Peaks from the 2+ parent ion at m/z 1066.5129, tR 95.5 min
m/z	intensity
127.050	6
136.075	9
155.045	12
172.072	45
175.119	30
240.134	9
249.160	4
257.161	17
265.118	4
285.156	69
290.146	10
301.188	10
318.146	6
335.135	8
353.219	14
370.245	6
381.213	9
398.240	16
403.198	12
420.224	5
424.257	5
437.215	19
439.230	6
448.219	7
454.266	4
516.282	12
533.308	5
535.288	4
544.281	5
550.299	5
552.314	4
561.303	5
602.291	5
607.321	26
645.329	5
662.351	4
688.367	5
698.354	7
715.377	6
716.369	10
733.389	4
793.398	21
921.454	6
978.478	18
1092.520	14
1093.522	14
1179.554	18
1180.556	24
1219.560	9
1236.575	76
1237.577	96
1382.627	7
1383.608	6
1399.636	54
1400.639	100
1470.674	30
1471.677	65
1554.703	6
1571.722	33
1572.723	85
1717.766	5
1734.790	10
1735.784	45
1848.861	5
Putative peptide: GNLLYTAYGSNGQWGLFDR - very high
Molecular formula: C97H138N26O29; Calculated monoisotopic mass: 2131.0123 Da; Precursor error: -0.5 ppm; Share of listed intensity explained: 63%; Bond coverage: 17 of 18; Protein match: Thylakoid lumenal 29 kDa protein (KIW84_022219, A0A9D4YA34); Location: 214-232; Organism: Pisum sativum; Order not shown by the fragments: G1-N2
Fragment ions: 1237.577 (y(11) iso1), 1236.575 (y(11)), 285.156 (b(3)), 1399.636 (y(12)), 172.072 (b(2)), 1571.722 (y(14)), 1470.674 (y(13)), 175.119 (y(1)), 607.321 (y(5)), 1180.556 (y(10) iso1), 793.398 (y(6)), 437.215 (y(3)), 978.478 (y(8)), 1179.554 (y(10)), 257.161 (a(3)), 398.240 (b(4)), 1093.522 (y(9) iso1), 1092.520 (y(9)), 155.045 (b(2)-NH3), 1734.790 (y(15)), 290.146 (y(2)), 716.369 (b(7)-NH3), 136.075 (imm Y), 381.213 (b(4)-NH3), 1219.560 (y(11)-NH3), 715.377 (b(7)-H2O), 1554.703 (y(14)-NH3), 921.454 (y(7)), 370.245 (a(4)), 561.303 (b(5)), 1717.766 (y(15)-NH3), 645.329 (b(6)-NH3), 533.308 (a(5)), 544.281 (b(5)-NH3), 550.299 (y(4)), 733.389 (b(7)), 662.351 (b(6)), 265.118 (internal-YT)

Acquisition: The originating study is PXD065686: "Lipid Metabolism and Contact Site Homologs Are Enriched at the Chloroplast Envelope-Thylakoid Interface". Origin (species): Lathyrus oleraceus. Experimental condition: material: chloroplast membrane fraction; extract: sucrose gradient membrane fraction, in-gel tryptic digest. The proteins were cleaved with trypsin. Instrument: Orbitrap Eclipse.